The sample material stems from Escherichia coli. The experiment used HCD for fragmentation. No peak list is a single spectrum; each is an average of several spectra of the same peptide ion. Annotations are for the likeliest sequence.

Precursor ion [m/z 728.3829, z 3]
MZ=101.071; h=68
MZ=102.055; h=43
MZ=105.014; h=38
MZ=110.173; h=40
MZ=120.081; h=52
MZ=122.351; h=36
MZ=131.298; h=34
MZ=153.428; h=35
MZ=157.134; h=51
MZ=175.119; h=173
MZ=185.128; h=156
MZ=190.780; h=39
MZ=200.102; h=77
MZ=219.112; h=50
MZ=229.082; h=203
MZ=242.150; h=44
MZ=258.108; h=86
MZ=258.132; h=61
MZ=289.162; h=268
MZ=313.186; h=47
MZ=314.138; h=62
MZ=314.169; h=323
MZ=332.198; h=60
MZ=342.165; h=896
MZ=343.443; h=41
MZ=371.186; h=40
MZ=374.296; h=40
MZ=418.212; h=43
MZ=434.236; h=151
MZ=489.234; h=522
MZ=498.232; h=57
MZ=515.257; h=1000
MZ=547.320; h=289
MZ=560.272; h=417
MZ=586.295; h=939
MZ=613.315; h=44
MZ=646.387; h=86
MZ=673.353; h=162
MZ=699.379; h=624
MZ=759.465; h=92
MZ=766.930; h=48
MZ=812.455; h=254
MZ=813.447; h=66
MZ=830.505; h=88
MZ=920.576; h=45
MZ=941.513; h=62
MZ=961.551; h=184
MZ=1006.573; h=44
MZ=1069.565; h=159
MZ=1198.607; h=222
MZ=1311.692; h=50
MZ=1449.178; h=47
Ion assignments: 175.119: y1 +R | 289.162: y2 +N | 515.257: y4 +PE | 258.132: y4 2+ | 586.295: y5 +A | 699.379: y6 +I | 812.455: y7 +L | 941.513: y8 +E | 1069.565: y9 +Q | 1198.607: y10 +E | 1311.692: y11 +I | 229.082: b2 +[Formyl]-EA | 342.165: b3 +I | 489.234: b4 +F | 560.272: b5 +A | 673.353: b6 +L | 498.232: y4-NH3 | 314.169: a3 | 157.134: AI-CO internal | 185.128: AI internal | 200.102: AQ internal | 219.112: FA internal | 242.150: QI internal | 258.108: EQ internal | 313.186: LAQ internal | 332.198: AIF internal | 371.186: QIE internal | 101.071: Imm-Q | 102.055: Imm-E | 120.081: Imm-F | 813.447: y7 13C
Interpretation: [Formyl]-EAIFALAQIEQELIAPENR (high, 99%)
Mods: formylation on the N-terminus
Formula: C97H155N25O32
Backbone bonds with an ion: 15 of 18
Taxon: Escherichia coli
Order taken from the database: E1-A2, A7-Q8, P16-E17